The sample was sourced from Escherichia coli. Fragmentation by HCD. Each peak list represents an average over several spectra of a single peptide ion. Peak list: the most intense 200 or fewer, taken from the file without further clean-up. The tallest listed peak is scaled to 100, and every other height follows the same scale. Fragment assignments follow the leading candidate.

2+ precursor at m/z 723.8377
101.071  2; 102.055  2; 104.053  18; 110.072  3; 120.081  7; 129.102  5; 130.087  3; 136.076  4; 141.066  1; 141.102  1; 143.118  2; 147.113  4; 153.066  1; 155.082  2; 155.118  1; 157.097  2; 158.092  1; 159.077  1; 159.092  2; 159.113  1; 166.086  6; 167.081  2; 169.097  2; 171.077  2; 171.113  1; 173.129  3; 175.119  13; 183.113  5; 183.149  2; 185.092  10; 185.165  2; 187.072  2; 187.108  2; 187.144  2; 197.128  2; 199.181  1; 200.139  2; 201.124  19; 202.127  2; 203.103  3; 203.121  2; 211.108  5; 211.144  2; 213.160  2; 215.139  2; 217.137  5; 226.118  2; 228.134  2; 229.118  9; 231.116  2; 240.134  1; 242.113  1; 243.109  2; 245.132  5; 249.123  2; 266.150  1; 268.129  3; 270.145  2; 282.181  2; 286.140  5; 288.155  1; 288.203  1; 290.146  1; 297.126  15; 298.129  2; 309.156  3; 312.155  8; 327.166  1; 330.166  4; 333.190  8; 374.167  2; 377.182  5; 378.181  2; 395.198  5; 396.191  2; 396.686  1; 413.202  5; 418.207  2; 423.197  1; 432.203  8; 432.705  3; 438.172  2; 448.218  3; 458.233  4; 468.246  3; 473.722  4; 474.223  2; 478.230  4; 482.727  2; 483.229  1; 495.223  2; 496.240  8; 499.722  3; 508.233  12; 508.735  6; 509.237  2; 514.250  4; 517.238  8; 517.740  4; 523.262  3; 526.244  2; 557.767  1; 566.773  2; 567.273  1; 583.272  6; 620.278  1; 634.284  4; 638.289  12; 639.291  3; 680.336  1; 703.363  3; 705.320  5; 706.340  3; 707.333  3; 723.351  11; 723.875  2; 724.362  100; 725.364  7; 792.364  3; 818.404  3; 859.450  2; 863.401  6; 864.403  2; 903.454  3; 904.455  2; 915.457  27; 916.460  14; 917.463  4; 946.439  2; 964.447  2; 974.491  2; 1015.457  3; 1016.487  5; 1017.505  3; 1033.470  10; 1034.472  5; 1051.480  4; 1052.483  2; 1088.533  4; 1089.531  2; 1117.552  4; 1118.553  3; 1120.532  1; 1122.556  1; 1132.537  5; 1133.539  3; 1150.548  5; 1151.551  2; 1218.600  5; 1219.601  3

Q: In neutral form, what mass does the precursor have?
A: It comes to 1445.661 Da, via (m/z − 1.00728) × 2.

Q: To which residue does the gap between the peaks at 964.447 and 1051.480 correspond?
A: For a gap of 87.033, the match is serine (S), with residue mass 87.032.

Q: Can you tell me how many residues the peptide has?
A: The peptide has 14 residues.

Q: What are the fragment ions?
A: 166.09 y1, 297.13 y2, 396.19 y3, 201.12 b2, 523.26 b5, 638.29 b6, 792.36 b8, 396.69 b8^2+, 863.40 b9, 432.20 b9^2+, 964.45 b10, 482.73 b10^2+, 1051.48 b11, 526.24 b11^2+, 1150.55 b12, 378.18 y3-H2O, 183.11 b2-H2O, 240.13 b3-H2O, 620.28 b6-H2O, 423.20 b9-H2O^2+, 946.44 b10-H2O, 473.72 b10-H2O^2+, 1033.47 b11-H2O, 517.24 b11-H2O^2+, 1132.54 b12-H2O, 566.77 b12-H2O^2+, 173.13 a2, 1122.56 a12, 226.12 internal-PGA, 270.15 internal-TSV-H2O, 288.16 internal-TSV, 327.17 internal-PGAT, 438.17 internal-GHQD, 101.07 imm(Q), 104.05 imm(M), 110.07 imm(H), 120.08 imm(F), 202.13 b2 isotope, 298.13 y2 isotope, 432.71 b9^2+ isotope, 474.22 b10-H2O^2+ isotope, 483.23 b10^2+ isotope, 517.74 b11-H2O^2+ isotope, 567.27 b12-H2O^2+ isotope, 639.29 b6 isotope, 864.40 b9 isotope, 1034.47 b11-H2O isotope, 1052.48 b11 isotope, 1133.54 b12-H2O isotope, 1151.55 b12 isotope

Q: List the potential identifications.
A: SIGHQDPGATSVMF
Confidence: secure